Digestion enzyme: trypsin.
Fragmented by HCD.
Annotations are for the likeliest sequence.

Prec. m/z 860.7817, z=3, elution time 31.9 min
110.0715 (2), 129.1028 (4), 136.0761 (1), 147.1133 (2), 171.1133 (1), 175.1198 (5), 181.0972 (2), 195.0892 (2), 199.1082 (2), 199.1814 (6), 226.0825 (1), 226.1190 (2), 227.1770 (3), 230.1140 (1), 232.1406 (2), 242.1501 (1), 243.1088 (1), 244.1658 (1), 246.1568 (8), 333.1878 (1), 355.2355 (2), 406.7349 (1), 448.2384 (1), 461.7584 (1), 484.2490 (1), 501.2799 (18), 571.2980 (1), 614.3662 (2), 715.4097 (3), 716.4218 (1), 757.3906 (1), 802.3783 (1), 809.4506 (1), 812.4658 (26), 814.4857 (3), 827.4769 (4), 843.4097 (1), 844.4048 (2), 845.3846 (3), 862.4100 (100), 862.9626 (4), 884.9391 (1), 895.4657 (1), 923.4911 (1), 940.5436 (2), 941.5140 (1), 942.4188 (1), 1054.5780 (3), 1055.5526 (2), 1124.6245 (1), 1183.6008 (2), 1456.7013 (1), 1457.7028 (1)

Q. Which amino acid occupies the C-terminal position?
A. Arginine [R].

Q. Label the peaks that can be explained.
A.
- 175.12: y1
- 232.14: y2
- 333.19: y3
- 501.28: y5
- 614.37: y6
- 715.41: y7
- 812.47: y8
- 406.73: y8²⁺
- 1054.58: y10
- 1183.60: y11
- 1456.70: y14
- 227.18: b2
- 355.24: b3
- 571.30: b5
- 827.48: b7
- 1124.62: b10
- 884.94: b16²⁺
- 484.25: y5-NH3
- 923.49: y9-NH3
- 461.76: y9-H2O²⁺
- 809.45: b7-H2O
- 199.18: a2
- 230.11: internal ATG
- 1457.70: y14 iso1

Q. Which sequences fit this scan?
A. IIQTDKQPTVSGEENQPTLPATGR 0.99